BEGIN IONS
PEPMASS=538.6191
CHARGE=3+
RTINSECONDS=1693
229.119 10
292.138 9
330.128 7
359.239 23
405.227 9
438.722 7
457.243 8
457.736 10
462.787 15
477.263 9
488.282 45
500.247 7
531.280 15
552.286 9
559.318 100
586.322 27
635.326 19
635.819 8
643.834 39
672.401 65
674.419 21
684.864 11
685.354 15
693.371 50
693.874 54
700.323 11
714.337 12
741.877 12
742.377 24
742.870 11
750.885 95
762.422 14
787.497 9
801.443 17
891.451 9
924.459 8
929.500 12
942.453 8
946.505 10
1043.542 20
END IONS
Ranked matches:
1. IDVDKNQELAEALR, 99%
Modified residues: none | Calculated mass: 1612.8420 Da | Matched intensity: 77% | Cleavages seen: 11 of 13 | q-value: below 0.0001 | Neutral mass: 1612.835 Da
Matched peaks: 559.318 = y5, 750.885 = y13++, 672.401 = y6, 693.874 = y12++ isotope, 693.371 = y12++, 488.282 = y4, 643.834 = y11++, 586.322 = y10++, 742.377 = y13-NH3++, 359.239 = y3, 1043.542 = y9, 635.326 = y11-NH3++, 801.443 = y7, 685.354 = b6, 741.877 = y13-H2O++, 929.500 = y8, 684.864 = y12-NH3++, 229.119 = b2, 942.453 = b8, 330.128 = int(DVD), 500.247 = int(KNQE)

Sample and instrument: Organism of origin: Flavobacterium sp. F52. Sample details: material: whole cells; medium: minimal A medium with glucose. Protease for the digest: trypsin. MS used: Orbitrap Fusion.